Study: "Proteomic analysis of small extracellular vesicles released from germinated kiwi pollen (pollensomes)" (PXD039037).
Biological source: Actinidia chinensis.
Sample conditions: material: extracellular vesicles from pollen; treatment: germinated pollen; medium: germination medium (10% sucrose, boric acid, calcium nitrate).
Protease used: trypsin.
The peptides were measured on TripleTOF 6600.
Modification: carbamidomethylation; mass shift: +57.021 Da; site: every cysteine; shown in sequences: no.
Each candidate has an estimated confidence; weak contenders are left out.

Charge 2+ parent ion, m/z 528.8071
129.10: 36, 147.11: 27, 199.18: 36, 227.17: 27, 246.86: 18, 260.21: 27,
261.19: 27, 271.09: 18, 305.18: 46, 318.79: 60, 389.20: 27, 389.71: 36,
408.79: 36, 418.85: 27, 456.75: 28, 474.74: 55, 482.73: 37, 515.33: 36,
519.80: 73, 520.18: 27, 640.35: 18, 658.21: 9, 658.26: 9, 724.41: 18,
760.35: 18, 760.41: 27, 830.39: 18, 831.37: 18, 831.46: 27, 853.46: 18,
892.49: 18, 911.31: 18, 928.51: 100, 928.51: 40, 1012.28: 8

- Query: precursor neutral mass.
  1055.600 Da, where the mass equals 2 times (m/z − 1.00728).

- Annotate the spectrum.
  - y(1) +K, 147.11
- y(3) +TG, 305.18
- y(5) +PI, 515.33
- y(8) +SGT, 760.41
- y(9) +A, 831.46
- y(10) +P, 928.51
- b(9), 853.46
- b(10)-18, 892.49
- prec-18^2, 519.80

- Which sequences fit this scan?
  KPASGTPITGK
Chance of being right: 99%

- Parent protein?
  Pre-mRNA-splicing factor cwc22 like (CEY00_Acc12385, A0A2R6QZ19), residues 30 to 40; number of other genes with the same peptide: 1.

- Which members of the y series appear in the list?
  y1, y3, y5, y8, y9 and y10.

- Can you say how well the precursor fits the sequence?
  From the calculated m/z, 528.8060, an error of +2.0 ppm follows.